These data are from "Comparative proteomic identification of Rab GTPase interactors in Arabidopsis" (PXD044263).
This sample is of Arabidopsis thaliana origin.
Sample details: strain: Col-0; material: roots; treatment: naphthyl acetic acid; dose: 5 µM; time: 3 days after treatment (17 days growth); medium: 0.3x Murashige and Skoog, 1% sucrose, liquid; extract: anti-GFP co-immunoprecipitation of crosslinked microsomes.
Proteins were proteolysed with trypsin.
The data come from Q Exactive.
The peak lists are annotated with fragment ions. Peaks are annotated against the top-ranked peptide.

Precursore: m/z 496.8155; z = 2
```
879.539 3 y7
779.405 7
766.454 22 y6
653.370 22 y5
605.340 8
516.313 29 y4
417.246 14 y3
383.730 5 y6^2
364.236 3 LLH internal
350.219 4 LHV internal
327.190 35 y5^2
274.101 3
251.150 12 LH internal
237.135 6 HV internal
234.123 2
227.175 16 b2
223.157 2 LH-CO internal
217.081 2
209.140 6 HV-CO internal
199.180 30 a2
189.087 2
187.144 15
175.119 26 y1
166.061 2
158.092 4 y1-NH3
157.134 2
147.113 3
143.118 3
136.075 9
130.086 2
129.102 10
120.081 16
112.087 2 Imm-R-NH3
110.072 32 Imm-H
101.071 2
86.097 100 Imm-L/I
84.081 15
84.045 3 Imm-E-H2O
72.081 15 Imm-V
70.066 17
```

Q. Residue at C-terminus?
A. Arginine (R)

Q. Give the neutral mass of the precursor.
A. First m/z − 1.00728, then × 2: 991.616 Da.

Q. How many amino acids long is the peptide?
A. Residue count: 8.

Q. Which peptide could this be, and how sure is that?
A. ILLHVLER
Match probability: 99%
Next best: none in contention